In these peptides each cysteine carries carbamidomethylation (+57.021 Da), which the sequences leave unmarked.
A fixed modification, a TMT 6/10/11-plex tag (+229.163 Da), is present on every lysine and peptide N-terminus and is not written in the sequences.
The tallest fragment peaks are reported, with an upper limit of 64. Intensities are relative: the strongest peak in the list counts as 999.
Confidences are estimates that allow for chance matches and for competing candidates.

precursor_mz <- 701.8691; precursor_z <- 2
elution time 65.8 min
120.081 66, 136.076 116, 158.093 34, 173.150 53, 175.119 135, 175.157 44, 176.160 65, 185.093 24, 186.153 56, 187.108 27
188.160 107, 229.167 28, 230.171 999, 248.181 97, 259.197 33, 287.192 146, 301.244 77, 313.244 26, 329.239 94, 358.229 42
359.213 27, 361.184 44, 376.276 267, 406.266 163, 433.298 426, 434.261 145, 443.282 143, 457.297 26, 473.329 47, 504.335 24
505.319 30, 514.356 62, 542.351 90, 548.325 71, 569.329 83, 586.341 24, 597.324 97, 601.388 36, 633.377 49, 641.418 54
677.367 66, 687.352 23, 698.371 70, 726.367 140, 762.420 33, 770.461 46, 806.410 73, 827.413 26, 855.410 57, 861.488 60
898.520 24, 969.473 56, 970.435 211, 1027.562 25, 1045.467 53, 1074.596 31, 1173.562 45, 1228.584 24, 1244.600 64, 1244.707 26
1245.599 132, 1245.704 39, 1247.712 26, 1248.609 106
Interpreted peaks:
376.276	y1 +K
433.298	y2 +G
548.325	y3 +D
677.367	y4 +E
806.410	y5 +E
969.473	y6 +Y
287.192	b1 +G
434.261	b2 +F
597.324	b3 +Y
726.367	b4 +E
855.410	b5 +E
970.435	b6 +D
259.197	a1
406.266	a2
569.329	a3
698.371	a4
827.413	a5
120.081	F immonium
136.076	Y immonium
230.171	whole tag
Likeliest peptide: GFYEEDGK
Probability correct: 99%
Not ruled out: nothing close
Modifications: only the fixed ones; Elemental formula: C58[13C]8H97N11[15N]2O20; Calculated monoisotopic mass: 1401.7182 Da; Precursor mass error: +3.9 ppm; Share of listed intensity explained: 59%; Bonds covered: 7 of 7; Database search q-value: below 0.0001; Protein: Kinase non-catalytic C-lobe domain-containing protein 1 (Kndc1, Q0KK55); Location: 10-17; Species: Mus musculus; Neutral mass: 1401.724 Da
Apparently also in the isolation window: VNVVEQEK, 2+, precursor 701.92. Ions: b2 443.282, y2 505.319, b3 542.351, y3 633.377, b4 641.418, y4 762.420, b5 770.461, y5 861.488, b6 898.520, b7 1027.562, y7 1074.596

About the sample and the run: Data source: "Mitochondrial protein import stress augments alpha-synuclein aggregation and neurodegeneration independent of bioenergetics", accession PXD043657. The sample is from Mus musculus. Mouse model of Parkinson disease expressing A53T alpha-synuclein was compared with the same model carrying a mild mitochondrial protein import clogger (Ant1 mutant). Detergent-insoluble fractions of spinal cord were analysed by TMT proteomics to find co-aggregating mitochondrial proteins. Experimental condition: material: spinal cord, Triton X-100 insoluble fraction; extract: 0.5% Triton X-100 insoluble fraction. Proteins were subjected to digestion with trypsin. The instrument was Orbitrap Fusion Lumos.